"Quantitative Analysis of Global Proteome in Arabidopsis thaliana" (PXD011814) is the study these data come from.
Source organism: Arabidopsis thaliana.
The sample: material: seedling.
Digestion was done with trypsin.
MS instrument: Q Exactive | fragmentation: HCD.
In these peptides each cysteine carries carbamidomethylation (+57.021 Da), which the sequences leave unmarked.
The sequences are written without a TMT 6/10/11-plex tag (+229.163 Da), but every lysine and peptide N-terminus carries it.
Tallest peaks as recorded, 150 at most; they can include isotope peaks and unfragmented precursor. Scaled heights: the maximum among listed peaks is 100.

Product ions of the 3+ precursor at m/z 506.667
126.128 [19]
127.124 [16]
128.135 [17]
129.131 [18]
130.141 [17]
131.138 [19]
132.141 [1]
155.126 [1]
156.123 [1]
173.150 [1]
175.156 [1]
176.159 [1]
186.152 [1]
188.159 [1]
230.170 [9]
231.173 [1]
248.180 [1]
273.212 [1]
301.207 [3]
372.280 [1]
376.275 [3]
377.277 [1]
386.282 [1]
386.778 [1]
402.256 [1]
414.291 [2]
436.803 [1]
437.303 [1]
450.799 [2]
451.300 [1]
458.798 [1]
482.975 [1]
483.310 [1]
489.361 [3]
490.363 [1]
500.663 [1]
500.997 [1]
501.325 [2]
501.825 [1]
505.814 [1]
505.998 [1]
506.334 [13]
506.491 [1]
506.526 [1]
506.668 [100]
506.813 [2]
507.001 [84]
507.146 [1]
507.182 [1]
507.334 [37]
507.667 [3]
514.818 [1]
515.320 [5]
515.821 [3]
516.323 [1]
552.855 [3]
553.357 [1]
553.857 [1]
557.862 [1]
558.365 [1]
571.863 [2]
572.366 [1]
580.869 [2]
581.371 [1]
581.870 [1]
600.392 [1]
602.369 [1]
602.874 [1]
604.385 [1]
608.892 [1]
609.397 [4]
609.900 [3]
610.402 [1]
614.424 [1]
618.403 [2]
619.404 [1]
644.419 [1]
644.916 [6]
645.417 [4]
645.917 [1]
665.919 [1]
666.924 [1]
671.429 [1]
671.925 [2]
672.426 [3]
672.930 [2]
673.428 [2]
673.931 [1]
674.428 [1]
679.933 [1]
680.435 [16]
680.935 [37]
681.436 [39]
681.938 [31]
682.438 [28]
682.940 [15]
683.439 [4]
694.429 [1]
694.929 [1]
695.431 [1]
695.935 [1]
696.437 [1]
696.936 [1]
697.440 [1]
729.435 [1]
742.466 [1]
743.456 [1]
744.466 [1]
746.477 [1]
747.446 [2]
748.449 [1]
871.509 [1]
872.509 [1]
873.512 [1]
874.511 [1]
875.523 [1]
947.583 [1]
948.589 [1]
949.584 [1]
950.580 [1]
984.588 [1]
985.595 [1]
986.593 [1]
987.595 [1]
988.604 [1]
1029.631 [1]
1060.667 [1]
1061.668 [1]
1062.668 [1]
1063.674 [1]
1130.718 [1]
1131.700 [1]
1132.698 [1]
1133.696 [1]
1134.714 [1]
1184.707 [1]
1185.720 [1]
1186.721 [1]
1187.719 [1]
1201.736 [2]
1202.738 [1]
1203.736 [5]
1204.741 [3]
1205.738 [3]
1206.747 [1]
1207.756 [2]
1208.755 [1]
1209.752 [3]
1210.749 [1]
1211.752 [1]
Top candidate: AIKEEIK
Confidence in the match: confident, 98%
Close rivals: none found
Modifications: only the fixed ones | Chemical formula: C61[13C]12H127N12[15N]3O18 | Share of listed intensity explained: 59% | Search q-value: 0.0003 | Order taken from the database: none
Annotation:
mz,ion
126.128,reporter ion
127.124,reporter ion
128.135,reporter ion
129.131,reporter ion
130.141,reporter ion
131.138,reporter ion
132.141,reporter ion iso1
230.170,intact tag
231.173,intact tag iso1
273.212,a1
301.207,b1
376.275,y1
377.277,y1 iso1
386.282,b3++
414.291,b2
450.799,b4++
451.300,b4++ iso1
489.361,y2
490.363,y2 iso1
500.663,precursor-H2O+++
500.997,precursor-H2O+++ iso1
506.668,precursor+++
507.001,precursor+++ iso1
507.334,precursor+++ iso2
507.667,precursor+++ iso3
515.320,b5++
515.821,b5++ iso1
516.323,b5++ iso2
552.855,y5++
553.357,y5++ iso1
553.857,y5++ iso2
571.863,b6++
572.366,b6++ iso1
600.392,y3-H2O
609.397,y6++
609.900,y6++ iso1
610.402,y6++ iso2
618.403,y3
619.404,y3 iso1
729.435,y4-H2O
747.446,y4
748.449,y4 iso1
1029.631,b5